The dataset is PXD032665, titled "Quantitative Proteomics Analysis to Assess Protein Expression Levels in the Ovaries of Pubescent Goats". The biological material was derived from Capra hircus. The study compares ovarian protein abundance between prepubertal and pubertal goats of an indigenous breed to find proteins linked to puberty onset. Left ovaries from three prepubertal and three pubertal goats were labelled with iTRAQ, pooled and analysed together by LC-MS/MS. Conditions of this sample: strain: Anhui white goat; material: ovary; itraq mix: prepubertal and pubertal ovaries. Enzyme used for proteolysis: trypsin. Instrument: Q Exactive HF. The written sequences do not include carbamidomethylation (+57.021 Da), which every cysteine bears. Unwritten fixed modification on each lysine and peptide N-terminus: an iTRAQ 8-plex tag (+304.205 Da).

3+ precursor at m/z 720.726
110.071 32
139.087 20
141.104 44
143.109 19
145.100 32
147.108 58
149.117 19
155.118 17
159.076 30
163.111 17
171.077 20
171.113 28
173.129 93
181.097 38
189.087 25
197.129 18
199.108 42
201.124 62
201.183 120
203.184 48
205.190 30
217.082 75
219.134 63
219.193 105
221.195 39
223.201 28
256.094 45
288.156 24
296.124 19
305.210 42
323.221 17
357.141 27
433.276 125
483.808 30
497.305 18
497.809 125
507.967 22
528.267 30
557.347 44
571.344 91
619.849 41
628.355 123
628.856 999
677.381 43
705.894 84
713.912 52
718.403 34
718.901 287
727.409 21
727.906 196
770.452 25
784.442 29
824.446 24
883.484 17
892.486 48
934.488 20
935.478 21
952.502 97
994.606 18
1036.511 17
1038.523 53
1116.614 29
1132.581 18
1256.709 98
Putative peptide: QKEFDPTITDASLS (99%)
Modifications: only the fixed ones; Formula: C81[13C]14H154N22[15N]2O32; Calculated mass: 2159.1571 Da; Backbone bonds with an ion: 9 of 13; Measured neutral mass: 2159.156 Da; Termini: one end was not made by the enzyme
Peak assignments:
- y2 +LS, 219.134
- b1 +Q, 433.276
- b3 +KE, 994.606
- b3^2, 497.809
- b4^2 +F, 571.344
- b5 +D, 1256.709
- b5^2, 628.856
- b6^2 +P, 677.381
- b7^2 +T, 727.906
- b8^2 +I, 784.442
- b10^2 +TD, 892.486
- y2-H2O, 201.124
- y3-H2O, 288.156
- b5-H2O^2, 619.849
- b7-H2O^2, 718.901
- b10-H2O^2, 883.484
- internal AS, 159.076
- internal PT-CO, 171.113
- internal PT-H2O, 181.097
- internal TD-CO, 189.087
- internal PT, 199.108
- internal TD, 217.082
- internal PTITD, 528.267
- internal KEFD, 824.446
- tag ion, 305.210